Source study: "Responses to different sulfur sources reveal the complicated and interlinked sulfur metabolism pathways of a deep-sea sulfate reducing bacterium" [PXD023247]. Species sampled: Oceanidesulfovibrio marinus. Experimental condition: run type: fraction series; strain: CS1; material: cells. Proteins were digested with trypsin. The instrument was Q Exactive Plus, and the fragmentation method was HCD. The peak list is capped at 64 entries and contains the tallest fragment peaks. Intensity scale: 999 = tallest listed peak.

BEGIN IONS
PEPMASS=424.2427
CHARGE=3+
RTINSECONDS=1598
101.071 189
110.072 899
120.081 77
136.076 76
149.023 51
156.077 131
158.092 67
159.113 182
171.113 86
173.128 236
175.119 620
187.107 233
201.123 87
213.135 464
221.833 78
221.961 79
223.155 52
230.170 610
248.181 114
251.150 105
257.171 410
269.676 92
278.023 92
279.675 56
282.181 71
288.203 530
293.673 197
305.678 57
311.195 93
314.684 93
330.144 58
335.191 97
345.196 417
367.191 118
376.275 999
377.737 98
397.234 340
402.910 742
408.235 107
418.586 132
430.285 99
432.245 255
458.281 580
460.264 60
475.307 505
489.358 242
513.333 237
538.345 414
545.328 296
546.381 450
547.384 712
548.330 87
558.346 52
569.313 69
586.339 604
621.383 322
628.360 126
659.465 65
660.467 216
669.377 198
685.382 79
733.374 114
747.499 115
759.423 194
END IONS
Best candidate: (tmt)-DLQM(ox)IHLR
Chance of being right: 0.99
Lower-ranked matches: nothing close
Molecular formula: C52[13C]4H96N15[15N]O15S | Precursor mass error: -0.3 ppm | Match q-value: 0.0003 | Protein's organism: Oceanidesulfovibrio marinus | Precursor neutral mass: 1269.706 Da
Assigned peaks: H immonium at 110.07 | precursor-64(3+) at 402.91 | y_1 at 175.12 | intact tag at 230.17 | b_3 at 586.34 | b_2 at 458.28 | y_2 at 288.20 | y_3(2+) at 213.14 | b_1 at 345.20 | y_4 at 538.35 | y_5-64 at 621.38 | b_4-64 at 669.38 | Q immonium at 101.07 | b_4 at 733.37 | y_3-17 at 408.24 | a_2 at 430.29 | y_4(2+) at 269.68 | y_5 at 685.38 | b_3-17 at 569.31 | y_1-17 at 158.09 | a_3 at 558.35